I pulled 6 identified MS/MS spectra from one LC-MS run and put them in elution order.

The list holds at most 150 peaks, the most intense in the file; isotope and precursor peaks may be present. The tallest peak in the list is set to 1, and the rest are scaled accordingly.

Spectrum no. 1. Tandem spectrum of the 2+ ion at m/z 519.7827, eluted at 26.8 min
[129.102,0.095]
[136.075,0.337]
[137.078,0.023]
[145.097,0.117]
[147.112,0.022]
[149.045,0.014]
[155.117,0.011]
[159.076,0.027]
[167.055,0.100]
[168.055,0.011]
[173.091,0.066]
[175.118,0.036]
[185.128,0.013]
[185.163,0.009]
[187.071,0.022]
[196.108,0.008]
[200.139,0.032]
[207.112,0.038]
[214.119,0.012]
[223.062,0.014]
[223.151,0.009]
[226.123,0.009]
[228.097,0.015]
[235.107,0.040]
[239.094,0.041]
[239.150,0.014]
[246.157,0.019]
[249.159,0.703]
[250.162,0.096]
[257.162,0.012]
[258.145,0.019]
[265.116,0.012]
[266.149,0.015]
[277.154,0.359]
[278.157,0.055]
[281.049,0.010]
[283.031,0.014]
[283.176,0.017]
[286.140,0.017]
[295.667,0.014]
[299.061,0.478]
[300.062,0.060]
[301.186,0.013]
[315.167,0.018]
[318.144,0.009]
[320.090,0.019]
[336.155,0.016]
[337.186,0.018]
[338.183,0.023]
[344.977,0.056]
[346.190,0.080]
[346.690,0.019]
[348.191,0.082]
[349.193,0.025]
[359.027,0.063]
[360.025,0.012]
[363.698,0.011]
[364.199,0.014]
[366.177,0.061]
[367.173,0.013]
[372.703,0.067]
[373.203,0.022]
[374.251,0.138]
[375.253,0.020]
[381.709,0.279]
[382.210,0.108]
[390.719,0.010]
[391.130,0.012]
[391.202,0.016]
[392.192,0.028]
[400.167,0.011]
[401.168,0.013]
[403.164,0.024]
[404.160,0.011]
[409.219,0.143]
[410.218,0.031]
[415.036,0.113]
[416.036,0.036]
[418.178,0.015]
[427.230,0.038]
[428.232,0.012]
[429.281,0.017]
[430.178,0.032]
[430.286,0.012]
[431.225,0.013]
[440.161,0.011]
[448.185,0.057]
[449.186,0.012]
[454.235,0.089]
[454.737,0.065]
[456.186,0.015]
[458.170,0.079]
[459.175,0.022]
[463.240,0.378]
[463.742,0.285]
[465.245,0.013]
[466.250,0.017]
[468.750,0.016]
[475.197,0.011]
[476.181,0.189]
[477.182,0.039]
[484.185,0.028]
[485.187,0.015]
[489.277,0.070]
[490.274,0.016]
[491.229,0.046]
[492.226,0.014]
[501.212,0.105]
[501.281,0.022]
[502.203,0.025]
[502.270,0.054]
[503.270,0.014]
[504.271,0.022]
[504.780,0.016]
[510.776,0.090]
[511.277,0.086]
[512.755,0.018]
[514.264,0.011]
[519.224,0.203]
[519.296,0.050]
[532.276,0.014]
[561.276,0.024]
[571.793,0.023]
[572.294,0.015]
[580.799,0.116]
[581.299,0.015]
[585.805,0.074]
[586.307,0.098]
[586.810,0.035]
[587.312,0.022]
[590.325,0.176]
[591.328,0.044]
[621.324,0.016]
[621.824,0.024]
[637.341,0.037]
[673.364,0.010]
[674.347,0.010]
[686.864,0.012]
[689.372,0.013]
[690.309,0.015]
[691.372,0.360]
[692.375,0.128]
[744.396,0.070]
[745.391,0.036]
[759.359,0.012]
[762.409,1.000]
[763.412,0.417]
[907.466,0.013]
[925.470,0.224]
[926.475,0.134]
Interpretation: IYATTDKAR (0.99)
Formula: C45H75N13O15 | Protein: Glucose-6-phosphate isomerase (pgi, C0CUR2) | Protein's organism: [Clostridium] asparagiforme
Ions assigned: 136.075 is immonium Y; 137.078 is immonium Y M+1; 145.097 is int AT-CO; 173.091 is int AT; 175.118 is y1; 200.139 is int KA; 207.112 is int YA-CO; 235.107 is int YA; 246.157 is y2; 249.159 is a2; 250.162 is a2 M+1; 277.154 is b2; 278.157 is b2 M+1; 295.667 is y5++; 315.167 is int DKA; 318.144 is int YAT-H2O; 336.155 is int YAT; 337.186 is y6-H2O++; 346.190 is y6++; 346.690 is y6++ M+1; 348.191 is b3; 349.193 is b3 M+1; 372.703 is y7-H2O++; 373.203 is y7-H2O++ M+1; 374.251 is y3; 375.253 is y3 M+1; 381.709 is y7++; 382.210 is y7++ M+1; 431.225 is b4-H2O; 454.235 is y8-H2O++; 454.737 is y8-H2O++ M+1; 463.240 is y8++; 463.742 is y8++ M+1; 489.277 is y4; 510.776 is p-H2O++; 511.277 is p-H2O++ M+1; 532.276 is b5-H2O; 590.325 is y5; 591.328 is y5 M+1; 673.364 is y6-H2O; 674.347 is y6-NH3; 691.372 is y6; 692.375 is y6 M+1; 744.396 is y7-H2O; 762.409 is y7; 763.412 is y7 M+1; 907.466 is y8-H2O; 925.470 is y8; 926.475 is y8 M+1

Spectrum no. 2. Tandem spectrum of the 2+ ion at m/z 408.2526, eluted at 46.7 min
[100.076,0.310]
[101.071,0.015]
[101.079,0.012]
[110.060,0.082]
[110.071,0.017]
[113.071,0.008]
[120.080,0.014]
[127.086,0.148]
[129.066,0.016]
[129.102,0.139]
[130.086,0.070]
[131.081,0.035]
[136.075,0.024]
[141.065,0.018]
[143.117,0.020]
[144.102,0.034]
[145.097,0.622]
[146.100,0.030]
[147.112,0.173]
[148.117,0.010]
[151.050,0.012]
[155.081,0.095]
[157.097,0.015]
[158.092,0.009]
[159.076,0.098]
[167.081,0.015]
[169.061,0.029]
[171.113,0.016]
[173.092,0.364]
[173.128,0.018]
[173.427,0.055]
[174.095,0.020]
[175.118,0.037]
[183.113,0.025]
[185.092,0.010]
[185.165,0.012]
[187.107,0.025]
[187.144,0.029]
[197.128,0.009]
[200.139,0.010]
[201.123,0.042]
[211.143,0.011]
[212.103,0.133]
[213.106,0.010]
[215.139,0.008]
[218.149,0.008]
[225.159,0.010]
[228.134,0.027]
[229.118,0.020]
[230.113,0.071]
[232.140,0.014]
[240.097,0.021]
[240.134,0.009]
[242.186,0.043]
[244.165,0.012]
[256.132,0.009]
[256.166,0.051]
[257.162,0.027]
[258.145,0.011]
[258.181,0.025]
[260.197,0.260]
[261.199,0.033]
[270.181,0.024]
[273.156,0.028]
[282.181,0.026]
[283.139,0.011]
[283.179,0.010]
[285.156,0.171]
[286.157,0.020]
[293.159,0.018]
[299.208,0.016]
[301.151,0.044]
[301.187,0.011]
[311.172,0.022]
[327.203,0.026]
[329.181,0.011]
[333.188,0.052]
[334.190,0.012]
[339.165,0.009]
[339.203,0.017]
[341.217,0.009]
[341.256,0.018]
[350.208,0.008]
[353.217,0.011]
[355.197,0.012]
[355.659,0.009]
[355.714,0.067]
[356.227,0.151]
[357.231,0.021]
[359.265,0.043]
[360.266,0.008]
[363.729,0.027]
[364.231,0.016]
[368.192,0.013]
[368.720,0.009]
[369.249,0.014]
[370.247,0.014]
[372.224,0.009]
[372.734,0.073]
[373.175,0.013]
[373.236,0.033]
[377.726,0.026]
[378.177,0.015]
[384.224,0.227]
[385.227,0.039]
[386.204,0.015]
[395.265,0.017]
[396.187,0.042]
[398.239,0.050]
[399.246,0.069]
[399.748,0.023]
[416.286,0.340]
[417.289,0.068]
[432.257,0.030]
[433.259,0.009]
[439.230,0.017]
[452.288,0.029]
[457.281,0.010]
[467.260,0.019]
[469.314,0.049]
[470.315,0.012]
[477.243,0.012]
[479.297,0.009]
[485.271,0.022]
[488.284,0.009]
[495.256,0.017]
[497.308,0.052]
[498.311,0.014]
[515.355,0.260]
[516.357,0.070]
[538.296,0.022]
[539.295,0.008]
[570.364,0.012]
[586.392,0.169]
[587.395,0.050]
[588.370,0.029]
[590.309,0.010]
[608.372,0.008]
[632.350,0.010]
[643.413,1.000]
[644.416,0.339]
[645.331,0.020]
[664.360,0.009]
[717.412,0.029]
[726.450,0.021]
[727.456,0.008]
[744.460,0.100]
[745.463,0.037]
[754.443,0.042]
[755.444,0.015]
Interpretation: ATGAVGVIK (0.99)
Formula: C36H66N10O11
Ions assigned: 101.071 is int GA-CO; 129.066 is int GA; 129.102 is y1-H2O; 130.086 is y1-NH3; 131.081 is int TG-CO; 141.065 is int TG-H2O; 143.117 is int AV-CO; 145.097 is a2; 146.100 is a2 M+1; 147.112 is y1; 148.117 is y1 M+1; 155.081 is b2-H2O; 157.097 is int VG; 159.076 is int TG; 171.113 is int AV; 173.092 is b2; 174.095 is b2 M+1; 212.103 is b3-H2O; 213.106 is b3-H2O M+1; 228.134 is int GAV; 230.113 is b3; 242.186 is y2-H2O; 256.166 is int VGV; 258.181 is y5++; 260.197 is y2; 261.199 is y2 M+1; 270.181 is int GVI; 273.156 is a4; 283.139 is b4-H2O; 285.156 is int GAVG; 286.157 is int GAVG M+1; 301.151 is b4; 327.203 is int AVGV; 329.181 is int TGAV; 341.256 is y3-H2O; 359.265 is y3; 360.266 is y3 M+1; 363.729 is y8-H2O++; 364.231 is y8-H2O++ M+1; 369.249 is int VGVI; 372.734 is y8++; 373.236 is y8++ M+1; 399.246 is p-H2O++; 399.748 is p-H2O++ M+1; 416.286 is y4; 417.289 is y4 M+1; 439.230 is b6-H2O; 515.355 is y5; 516.357 is y5 M+1; 538.296 is b7-H2O; 539.295 is b7-H2O M+1; 586.392 is y6; 587.395 is y6 M+1; 643.413 is y7; 644.416 is y7 M+1; 726.450 is y8-H2O; 727.456 is y8-H2O M+1; 744.460 is y8; 745.463 is y8 M+1

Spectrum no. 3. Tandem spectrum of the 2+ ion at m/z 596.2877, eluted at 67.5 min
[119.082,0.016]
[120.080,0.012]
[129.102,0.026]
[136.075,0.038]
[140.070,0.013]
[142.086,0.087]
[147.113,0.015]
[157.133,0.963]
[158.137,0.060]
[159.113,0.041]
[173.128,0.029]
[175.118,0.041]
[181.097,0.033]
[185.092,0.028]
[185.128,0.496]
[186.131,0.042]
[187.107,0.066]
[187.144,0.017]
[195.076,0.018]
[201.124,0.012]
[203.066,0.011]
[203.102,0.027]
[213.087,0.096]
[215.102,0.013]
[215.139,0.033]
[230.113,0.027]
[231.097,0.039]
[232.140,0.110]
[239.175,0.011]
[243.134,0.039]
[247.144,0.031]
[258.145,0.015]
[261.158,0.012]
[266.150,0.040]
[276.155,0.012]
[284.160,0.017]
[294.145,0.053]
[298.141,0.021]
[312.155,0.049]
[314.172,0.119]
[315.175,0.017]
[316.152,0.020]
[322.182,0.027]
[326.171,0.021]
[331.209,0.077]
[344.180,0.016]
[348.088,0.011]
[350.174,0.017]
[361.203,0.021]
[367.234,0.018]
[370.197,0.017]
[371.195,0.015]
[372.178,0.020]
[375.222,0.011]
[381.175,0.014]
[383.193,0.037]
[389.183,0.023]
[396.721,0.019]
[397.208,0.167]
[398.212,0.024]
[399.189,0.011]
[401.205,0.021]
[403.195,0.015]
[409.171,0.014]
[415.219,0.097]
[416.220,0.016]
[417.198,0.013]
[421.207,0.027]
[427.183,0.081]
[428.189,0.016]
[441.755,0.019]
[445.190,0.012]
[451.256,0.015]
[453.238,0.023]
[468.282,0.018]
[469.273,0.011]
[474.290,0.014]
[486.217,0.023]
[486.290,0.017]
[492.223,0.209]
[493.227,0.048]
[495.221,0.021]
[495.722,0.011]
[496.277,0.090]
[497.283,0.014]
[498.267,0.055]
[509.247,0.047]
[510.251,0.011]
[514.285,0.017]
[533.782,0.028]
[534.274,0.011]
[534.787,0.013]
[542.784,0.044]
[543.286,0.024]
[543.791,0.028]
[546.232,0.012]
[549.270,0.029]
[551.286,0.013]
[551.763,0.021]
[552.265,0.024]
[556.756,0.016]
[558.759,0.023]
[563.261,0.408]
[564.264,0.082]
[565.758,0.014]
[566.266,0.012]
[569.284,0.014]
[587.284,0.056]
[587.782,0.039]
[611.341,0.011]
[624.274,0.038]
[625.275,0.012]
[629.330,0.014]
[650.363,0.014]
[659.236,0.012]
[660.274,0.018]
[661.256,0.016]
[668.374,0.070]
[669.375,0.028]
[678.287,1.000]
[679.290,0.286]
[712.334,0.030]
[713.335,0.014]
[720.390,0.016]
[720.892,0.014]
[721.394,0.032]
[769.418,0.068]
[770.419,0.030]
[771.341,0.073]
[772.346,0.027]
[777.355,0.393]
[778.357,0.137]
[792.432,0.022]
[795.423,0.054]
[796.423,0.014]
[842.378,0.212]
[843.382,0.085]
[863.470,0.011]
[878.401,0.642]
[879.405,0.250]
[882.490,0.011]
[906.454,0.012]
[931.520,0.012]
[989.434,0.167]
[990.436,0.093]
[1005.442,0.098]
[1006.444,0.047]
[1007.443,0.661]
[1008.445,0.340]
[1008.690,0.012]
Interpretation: AIETVDAC[+58.0055]VGR (0.90)
Ions assigned: 157.133 is a2; 158.137 is a2 M+1; 173.128 is int TV-CO; 175.118 is y1; 185.128 is b2; 186.131 is b2 M+1; 187.107 is int VD-CO; 201.124 is int TV; 203.102 is int ET-CO; 213.087 is int ET-H2O; 215.102 is int VD; 215.139 is int IE-CO; 231.097 is int ET; 232.140 is y2; 243.134 is int IE; 298.141 is int TVD-H2O; 314.172 is b3; 315.175 is b3 M+1; 316.152 is int TVD; 326.171 is int IET-H2O; 331.209 is y3; 344.180 is int IET; 348.088 is int DAC[+58.0055]; 389.183 is y7++; 397.208 is b4-H2O; 398.212 is b4-H2O M+1; 415.219 is b4; 416.220 is b4 M+1; 445.190 is int ETVD; 486.290 is a5; 492.223 is y4; 493.227 is y4 M+1; 495.221 is y9-H2O++; 495.722 is y9-H2O++ M+1; 496.277 is b5-H2O; 497.283 is b5-H2O M+1; 514.285 is b5; 546.232 is y5-NH3; 551.763 is y10-H2O++; 552.265 is y10-H2O++ M+1; 563.261 is y5; 564.264 is y5 M+1; 587.284 is p-H2O++; 587.782 is p-H2O++ M+1; 660.274 is y6-H2O; 661.256 is y6-NH3; 678.287 is y6; 679.290 is y6 M+1; 777.355 is y7; 778.357 is y7 M+1; 878.401 is y8; 879.405 is y8 M+1; 989.434 is y9-H2O; 990.436 is y9-H2O M+1; 1007.443 is y9; 1008.445 is y9 M+1

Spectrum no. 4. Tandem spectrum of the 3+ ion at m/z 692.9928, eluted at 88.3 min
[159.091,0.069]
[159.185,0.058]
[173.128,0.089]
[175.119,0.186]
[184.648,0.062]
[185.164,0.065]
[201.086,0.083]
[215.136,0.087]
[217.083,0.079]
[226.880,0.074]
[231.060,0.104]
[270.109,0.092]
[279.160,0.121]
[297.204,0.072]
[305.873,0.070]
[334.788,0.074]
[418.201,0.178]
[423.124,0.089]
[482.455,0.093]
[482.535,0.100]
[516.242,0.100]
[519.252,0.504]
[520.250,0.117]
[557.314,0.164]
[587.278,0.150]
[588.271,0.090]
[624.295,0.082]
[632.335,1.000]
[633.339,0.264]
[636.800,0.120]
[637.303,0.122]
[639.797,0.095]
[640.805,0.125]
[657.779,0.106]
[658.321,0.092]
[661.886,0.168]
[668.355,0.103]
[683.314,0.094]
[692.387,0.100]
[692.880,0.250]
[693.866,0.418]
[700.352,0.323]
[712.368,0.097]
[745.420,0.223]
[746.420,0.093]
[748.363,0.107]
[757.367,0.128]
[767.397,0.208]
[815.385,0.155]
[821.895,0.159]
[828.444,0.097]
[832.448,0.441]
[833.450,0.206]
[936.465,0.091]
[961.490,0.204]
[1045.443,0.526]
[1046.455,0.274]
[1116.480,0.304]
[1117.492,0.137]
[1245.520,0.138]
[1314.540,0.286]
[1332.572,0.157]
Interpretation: RTEEALDDDAESIITNER (0.99)
Formula: C83H137N25O37 | Protein: Ferrous iron transport protein B (feoB, C0CYG1) | Protein's organism: [Clostridium] asparagiforme
Ions assigned: 175.119 is y1; 201.086 is int EA; 217.083 is int ES; 231.060 is int DD; 418.201 is y3; 516.242 is b4; 519.252 is y4; 587.278 is b5; 632.335 is y5; 633.339 is y5 M+1; 657.779 is b12-H2O++; 745.420 is y6; 746.420 is y6 M+1; 815.385 is b7; 832.448 is y7; 833.450 is y7 M+1; 961.490 is y8; 1045.443 is b9; 1046.455 is b9 M+1; 1116.480 is b10; 1117.492 is b10 M+1; 1245.520 is b11; 1314.540 is b12-H2O

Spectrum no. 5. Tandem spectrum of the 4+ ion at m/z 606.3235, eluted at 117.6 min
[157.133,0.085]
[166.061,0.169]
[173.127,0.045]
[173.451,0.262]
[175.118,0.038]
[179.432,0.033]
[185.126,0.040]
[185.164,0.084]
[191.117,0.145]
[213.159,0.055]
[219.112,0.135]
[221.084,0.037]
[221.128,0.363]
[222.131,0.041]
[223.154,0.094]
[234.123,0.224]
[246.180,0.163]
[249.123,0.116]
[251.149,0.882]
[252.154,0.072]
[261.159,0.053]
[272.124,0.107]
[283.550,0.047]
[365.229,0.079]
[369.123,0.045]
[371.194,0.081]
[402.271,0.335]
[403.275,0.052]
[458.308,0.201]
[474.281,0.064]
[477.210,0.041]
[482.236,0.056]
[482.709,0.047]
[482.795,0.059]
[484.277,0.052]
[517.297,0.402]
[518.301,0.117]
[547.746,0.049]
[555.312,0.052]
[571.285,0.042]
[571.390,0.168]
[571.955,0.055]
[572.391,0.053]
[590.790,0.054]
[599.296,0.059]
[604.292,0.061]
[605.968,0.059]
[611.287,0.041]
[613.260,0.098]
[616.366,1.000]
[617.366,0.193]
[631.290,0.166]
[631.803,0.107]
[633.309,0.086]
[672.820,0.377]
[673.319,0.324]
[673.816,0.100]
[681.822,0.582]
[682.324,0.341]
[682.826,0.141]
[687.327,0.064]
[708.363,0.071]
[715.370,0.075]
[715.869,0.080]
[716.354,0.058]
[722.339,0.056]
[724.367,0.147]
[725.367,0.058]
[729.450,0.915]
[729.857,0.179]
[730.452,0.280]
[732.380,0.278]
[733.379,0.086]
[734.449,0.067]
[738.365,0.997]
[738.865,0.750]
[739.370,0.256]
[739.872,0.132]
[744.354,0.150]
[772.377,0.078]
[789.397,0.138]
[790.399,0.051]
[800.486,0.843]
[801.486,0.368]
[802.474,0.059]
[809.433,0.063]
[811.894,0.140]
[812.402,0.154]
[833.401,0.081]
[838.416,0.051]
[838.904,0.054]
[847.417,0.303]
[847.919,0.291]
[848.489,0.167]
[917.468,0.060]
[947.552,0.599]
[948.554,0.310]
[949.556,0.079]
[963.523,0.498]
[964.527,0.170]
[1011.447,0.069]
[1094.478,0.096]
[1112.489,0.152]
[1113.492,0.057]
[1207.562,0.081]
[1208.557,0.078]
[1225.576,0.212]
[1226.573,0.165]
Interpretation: IHPGNNVGKGGDDTLFALVDGVVK (0.99)
Formula: C107H172N30O34
Ions assigned: 157.133 is int AL-CO; 173.127 is y3++; 185.126 is int AL; 185.164 is int LV-CO; 191.117 is int FA-CO; 213.159 is int LV; 219.112 is int FA; 223.154 is a2; 246.180 is y2; 251.149 is b2; 252.154 is b2 M+1; 261.159 is int LF; 272.124 is int VDG; 365.229 is y7++; 371.194 is int VDGV; 402.271 is y4; 403.275 is y4 M+1; 474.281 is y9++; 482.236 is int PGNNV; 517.297 is y5; 518.301 is y5 M+1; 616.366 is y6; 617.366 is y6 M+1; 633.309 is b6; 672.820 is b14-H2O++; 673.319 is b14-H2O++ M+1; 673.816 is b14-H2O++ M+2; 681.822 is b14++; 682.324 is b14++ M+1; 682.826 is b14++ M+2; 729.450 is y7; 729.857 is b15-NH3++; 730.452 is y7 M+1; 732.380 is b7; 733.379 is b7 M+1; 738.365 is b15++; 738.865 is b15++ M+1; 739.370 is b15++ M+2; 739.872 is b15++ M+3; 772.377 is b8-NH3; 789.397 is b8; 790.399 is b8 M+1; 800.486 is y8; 801.486 is y8 M+1; 811.894 is b16++; 812.402 is b16++ M+1; 838.416 is b17-H2O++; 838.904 is b17-NH3++; 847.417 is b17++; 847.919 is b17++ M+1; 947.552 is y9; 948.554 is y9 M+1; 949.556 is y9 M+2

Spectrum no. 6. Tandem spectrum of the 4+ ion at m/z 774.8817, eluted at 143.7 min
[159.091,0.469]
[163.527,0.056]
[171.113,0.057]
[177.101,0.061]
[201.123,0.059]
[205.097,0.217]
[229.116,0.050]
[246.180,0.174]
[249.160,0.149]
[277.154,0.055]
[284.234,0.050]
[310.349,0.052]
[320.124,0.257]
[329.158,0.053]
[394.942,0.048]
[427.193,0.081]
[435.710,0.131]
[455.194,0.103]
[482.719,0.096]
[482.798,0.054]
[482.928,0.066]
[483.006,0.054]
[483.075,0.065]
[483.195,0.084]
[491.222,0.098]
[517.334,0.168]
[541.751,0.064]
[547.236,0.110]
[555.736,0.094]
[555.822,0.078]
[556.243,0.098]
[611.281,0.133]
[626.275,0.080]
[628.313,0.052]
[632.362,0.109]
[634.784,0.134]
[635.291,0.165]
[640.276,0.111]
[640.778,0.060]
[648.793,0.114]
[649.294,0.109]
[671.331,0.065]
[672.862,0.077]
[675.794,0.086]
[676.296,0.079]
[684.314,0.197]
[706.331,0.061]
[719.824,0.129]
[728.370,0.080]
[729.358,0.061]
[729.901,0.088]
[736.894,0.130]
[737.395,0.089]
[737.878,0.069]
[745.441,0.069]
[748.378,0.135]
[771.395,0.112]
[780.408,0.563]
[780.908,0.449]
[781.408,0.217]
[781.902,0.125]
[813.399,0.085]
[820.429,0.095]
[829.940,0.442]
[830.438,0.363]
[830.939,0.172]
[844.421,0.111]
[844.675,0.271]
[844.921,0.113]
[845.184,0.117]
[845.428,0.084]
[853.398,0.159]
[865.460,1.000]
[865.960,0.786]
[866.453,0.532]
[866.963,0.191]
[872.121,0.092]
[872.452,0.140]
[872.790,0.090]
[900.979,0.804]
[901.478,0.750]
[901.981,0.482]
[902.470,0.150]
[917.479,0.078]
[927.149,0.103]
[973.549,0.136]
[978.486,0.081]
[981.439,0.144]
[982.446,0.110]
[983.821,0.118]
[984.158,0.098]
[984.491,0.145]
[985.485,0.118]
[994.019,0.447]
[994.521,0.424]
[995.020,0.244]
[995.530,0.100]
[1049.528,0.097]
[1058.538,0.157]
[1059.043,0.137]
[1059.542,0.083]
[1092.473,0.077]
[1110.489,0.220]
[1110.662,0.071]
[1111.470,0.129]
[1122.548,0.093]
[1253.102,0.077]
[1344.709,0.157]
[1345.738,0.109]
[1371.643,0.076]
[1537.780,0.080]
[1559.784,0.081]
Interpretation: FGDYKNQQEWAAVSQSFHDIIDATVVK (0.99)
Formula: C140H206N36O44 | Protein: DUF2291 domain-containing protein (WMQ36_02010, A0ABV1D1X2) | Protein's organism: Enterocloster hominis
Ions assigned: 159.091 is immonium W; 171.113 is int AV; 177.101 is a2; 201.123 is int TV; 205.097 is b2; 246.180 is y2; 320.124 is b3; 427.193 is b7++; 455.194 is a4; 482.719 is b8-NH3++; 483.195 is b4; 491.222 is b8++; 517.334 is y5; 547.236 is b9-NH3++; 555.736 is b9++; 555.822 is y10++; 611.281 is b5; 632.362 is y6; 640.276 is b10-NH3++; 640.778 is b10-NH3++ M+1; 648.793 is b10++; 649.294 is b10++ M+1; 672.862 is y12++; 675.794 is b11-NH3++; 676.296 is b11-NH3++ M+1; 684.314 is b11++; 719.824 is b12++; 728.370 is y13-NH3++; 736.894 is y13++; 737.395 is y13++ M+1; 745.441 is y7; 771.395 is y14-H2O++; 780.408 is y14++; 780.908 is y14++ M+1; 781.408 is y14++ M+2; 829.940 is y15++; 830.438 is y15++ M+1; 830.939 is y15++ M+2; 853.398 is b7; 865.460 is y16++; 865.960 is y16++ M+1; 872.121 is y23+++; 872.452 is y23+++ M+1; 872.790 is y23+++ M+2; 900.979 is y17++; 901.478 is y17++ M+1; 901.981 is y17++ M+2; 973.549 is y9; 981.439 is b8; 982.446 is b8 M+1; 983.821 is y26+++; 984.158 is y26+++ M+1; 984.491 is y26+++ M+2; 994.019 is y18++; 994.521 is y18++ M+1; 995.020 is y18++ M+2; 995.530 is y18++ M+3; 1049.528 is y19-H2O++; 1058.538 is y19++; 1059.043 is y19++ M+1; 1059.542 is y19++ M+2; 1092.473 is b9-H2O; 1110.489 is b9; 1111.470 is b19-NH3++; 1122.548 is y20++; 1344.709 is y12; 1559.784 is y14

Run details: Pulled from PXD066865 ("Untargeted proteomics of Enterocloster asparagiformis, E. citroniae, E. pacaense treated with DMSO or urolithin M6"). Conditions of this sample: material: cell lysate; treatment: vehicle (DMSO); time: 4 h. Enzymatic digestion was performed using trypsin. Measurements were performed with Orbitrap Fusion as the instrument.